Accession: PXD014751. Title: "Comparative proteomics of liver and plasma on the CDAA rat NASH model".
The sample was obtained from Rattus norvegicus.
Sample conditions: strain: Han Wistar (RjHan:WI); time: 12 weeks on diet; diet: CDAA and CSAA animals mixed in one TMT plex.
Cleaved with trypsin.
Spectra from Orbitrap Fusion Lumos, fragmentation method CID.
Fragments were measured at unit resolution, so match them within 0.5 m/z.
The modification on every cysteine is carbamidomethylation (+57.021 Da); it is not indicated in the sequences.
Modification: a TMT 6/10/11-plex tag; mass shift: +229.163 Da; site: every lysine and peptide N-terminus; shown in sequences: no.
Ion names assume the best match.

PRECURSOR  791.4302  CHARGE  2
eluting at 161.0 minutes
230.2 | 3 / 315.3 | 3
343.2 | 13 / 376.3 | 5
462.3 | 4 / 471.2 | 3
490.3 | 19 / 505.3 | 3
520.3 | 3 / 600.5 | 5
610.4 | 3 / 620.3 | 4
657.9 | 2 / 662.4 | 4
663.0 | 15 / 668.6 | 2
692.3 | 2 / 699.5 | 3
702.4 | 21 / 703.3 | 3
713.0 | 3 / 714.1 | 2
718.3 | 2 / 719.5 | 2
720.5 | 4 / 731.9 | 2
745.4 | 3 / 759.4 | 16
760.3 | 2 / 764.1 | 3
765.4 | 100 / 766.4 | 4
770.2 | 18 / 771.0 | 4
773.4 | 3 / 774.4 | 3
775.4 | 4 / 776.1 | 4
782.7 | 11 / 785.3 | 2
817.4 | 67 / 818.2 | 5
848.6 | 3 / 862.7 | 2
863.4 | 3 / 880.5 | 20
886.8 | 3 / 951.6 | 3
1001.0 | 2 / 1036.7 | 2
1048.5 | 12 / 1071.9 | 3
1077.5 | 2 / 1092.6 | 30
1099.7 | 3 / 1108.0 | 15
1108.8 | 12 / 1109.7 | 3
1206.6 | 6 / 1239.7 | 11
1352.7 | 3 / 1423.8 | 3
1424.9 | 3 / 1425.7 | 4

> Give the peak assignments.
m/z 315.3: a1
m/z 343.2: b1
m/z 376.3: y1
m/z 462.3: a2
m/z 490.3: b2
m/z 505.3: y2
m/z 620.3: y8²⁺
m/z 702.4: b4
m/z 703.3: b4 isotope
m/z 765.4: y4
m/z 766.4: y4 isotope
m/z 782.7: p-H2O²⁺
m/z 817.4: b5
m/z 863.4: y5-NH3
m/z 880.5: y5
m/z 1077.5: b7
m/z 1092.6: y7
m/z 1206.6: b8
m/z 1239.7: y8

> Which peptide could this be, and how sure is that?
#1 LFPDDPYEK 99%

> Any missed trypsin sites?
None present.

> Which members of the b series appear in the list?
b1, b2, b4, b5, b7 and b8.

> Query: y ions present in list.
y1, y2, y4, y5, y7 and y8.

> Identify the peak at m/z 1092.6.
m/z: 1092.6 | Ion: y7 | Description: the last 7 residues (PDDPYEK), charge 1+